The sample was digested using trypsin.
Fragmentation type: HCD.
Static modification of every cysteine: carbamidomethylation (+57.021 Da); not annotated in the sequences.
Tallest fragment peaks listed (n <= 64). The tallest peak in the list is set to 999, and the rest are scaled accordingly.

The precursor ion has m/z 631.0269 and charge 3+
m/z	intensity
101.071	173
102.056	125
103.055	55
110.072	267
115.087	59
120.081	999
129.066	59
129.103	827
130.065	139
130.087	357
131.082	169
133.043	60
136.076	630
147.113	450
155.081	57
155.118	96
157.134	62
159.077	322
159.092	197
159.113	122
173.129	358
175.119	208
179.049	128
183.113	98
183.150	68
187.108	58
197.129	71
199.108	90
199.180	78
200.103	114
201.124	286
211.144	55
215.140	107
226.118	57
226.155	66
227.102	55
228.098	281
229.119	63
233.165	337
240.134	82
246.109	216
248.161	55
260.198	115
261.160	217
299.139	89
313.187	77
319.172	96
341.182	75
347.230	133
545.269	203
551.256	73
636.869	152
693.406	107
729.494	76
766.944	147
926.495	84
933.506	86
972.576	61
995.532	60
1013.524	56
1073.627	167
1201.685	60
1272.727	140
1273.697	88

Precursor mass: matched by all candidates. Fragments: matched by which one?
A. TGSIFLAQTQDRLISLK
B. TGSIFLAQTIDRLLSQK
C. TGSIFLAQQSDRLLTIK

Option A: TGSIFLAQTQDRLISLK.

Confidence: very strong
Labelled peaks: 101.07 (imm Q), 120.08 (imm F), 129.10 (y1-H2O), 130.09 (y1-NH3), 131.08 (a2), 147.11 (y1), 159.08 (b2), 228.10 (b3-H2O), 246.11 (b3), 260.20 (y2), 313.19 (int(LAQ)), 341.18 (b4-H2O), 347.23 (y3), 636.87 (y11²⁺), 693.41 (y12²⁺), 729.49 (y6), 766.94 (y13²⁺), 972.58 (y8), 1073.63 (y9), 1201.69 (y10), 1272.73 (y11)